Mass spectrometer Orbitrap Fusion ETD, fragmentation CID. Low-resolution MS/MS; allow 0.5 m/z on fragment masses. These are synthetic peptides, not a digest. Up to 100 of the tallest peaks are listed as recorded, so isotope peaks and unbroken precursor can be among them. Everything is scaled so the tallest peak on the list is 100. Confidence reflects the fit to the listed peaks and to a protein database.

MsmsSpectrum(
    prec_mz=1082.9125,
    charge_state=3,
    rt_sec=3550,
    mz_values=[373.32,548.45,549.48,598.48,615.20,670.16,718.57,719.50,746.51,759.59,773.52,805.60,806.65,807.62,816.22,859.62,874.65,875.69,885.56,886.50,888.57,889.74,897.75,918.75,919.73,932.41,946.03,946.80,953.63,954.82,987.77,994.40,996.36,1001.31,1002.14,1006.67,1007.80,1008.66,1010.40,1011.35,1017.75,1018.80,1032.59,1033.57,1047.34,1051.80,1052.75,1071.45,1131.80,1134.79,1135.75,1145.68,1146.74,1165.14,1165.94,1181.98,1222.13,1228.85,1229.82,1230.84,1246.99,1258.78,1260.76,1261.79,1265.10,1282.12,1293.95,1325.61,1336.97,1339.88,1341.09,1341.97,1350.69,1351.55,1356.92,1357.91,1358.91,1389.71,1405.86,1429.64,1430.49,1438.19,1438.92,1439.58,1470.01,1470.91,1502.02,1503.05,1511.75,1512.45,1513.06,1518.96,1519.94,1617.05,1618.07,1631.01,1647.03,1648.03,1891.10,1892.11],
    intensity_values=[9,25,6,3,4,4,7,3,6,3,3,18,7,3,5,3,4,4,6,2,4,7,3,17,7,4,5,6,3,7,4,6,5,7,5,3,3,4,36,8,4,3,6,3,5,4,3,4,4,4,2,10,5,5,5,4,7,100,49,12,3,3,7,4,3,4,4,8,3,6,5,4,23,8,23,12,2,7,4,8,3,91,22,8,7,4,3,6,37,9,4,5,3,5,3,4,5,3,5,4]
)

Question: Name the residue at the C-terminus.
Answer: Arginine (R).

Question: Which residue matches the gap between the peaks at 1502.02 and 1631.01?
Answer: The spacing of 128.99 matches glutamate (E), whose residue mass is 129.04.

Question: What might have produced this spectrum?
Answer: PQFPGASAEFIDKLEFIQPNVISGIPIYR (confidence 99%)

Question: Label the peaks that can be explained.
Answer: b3 (373.32); y4 (548.45); y4 M+1 (549.48); b6 (598.48); y6 (718.57); y6 M+1 (719.50); y7 (805.60); y7 M+1 (806.65); b15^2 (816.22); b9 (885.56); b9 M+1 (886.50); b16^2 (889.74); y8 (918.75); y8 M+1 (919.73); b18^2 (1010.40); y9 (1017.75); y9 M+1 (1018.80); b10 (1032.59); b10 M+1 (1033.57); y18^2 (1051.80); y10 (1131.80); b11 (1145.68); b11 M+1 (1146.74); y20^2 (1181.98); y11 (1228.85); y11 M+1 (1229.82); b12 (1260.76); b12 M+1 (1261.79); b24^2 (1293.95); y23^2 (1325.61); y12-17 (1339.88); b25^2 (1350.69); y12 (1356.92); y12 M+1 (1357.91); y26^2 (1438.19); y13 (1470.01); y13 M+1 (1470.91); b14 (1502.02); y27^2 (1511.75); y14 (1617.05); y14 M+1 (1618.07); b15 (1631.01); b17 (1891.10); b17 M+1 (1892.11)

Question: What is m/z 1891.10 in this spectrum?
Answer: That peak, m/z 1891.10, is b17: the first 17 residues (PQFPGASAEFIDKLEFI), charge 1+.

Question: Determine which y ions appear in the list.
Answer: y4, y6, y7, y8, y9, y10, y11, y12, y13, y14, y18, y20, y23, y26 and y27.